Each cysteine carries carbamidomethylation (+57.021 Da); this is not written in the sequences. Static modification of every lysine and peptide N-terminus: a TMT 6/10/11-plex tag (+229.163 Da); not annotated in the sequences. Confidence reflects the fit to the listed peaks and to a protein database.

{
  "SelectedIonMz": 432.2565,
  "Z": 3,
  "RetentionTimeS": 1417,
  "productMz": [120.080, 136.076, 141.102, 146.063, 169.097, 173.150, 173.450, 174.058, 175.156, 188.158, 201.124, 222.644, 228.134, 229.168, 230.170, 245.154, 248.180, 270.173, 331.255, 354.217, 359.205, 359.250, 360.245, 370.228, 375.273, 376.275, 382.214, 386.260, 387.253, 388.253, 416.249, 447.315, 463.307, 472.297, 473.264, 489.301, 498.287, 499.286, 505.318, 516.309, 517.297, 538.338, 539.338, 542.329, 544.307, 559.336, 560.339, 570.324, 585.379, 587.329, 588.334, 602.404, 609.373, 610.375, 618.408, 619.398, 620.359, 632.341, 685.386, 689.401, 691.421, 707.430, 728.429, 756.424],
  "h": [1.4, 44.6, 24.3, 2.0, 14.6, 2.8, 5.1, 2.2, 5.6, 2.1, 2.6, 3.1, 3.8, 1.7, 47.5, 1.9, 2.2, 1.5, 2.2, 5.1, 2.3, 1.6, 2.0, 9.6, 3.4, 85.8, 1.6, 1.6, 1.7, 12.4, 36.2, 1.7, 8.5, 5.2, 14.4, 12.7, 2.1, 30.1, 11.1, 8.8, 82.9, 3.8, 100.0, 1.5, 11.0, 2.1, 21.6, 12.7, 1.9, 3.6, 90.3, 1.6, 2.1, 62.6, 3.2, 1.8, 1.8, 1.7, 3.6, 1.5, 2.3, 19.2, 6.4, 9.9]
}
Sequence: WTAPAYK
Probability: 99%
Molecular formula: C57[13C]8H97N11[15N]2O14 | Error: -0.8 ppm | Intensity explained: 83% | Bond coverage: 6 of 6 | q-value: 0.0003 | Observed mass: 1293.748 Da | Order not fixed by the main ion series: none
Matched peaks: 136.076: imm Y; 141.102: internal-AP-CO; 169.097: internal-AP; 230.170: cleaved tag; 270.173: y2++; 354.217: y4++; 359.250: y1-NH3+; 376.275: y1+; 388.253: a1+; 416.249: b1+; 489.301: a2+; 499.286: b2-H2O+; 517.297: b2+; 539.338: y2+; 560.339: a3+; 570.324: b3-H2O+; 588.334: b3+; 610.375: y3+; 685.386: b4+; 707.430: y4+; 728.429: a5+; 756.424: b5+

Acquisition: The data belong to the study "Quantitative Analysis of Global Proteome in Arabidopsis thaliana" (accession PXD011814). The biological source of the sample is Arabidopsis thaliana. Experimental condition: material: seedling. The digesting enzyme was trypsin. Acquisition details: instrument Q Exactive, fragmentation HCD.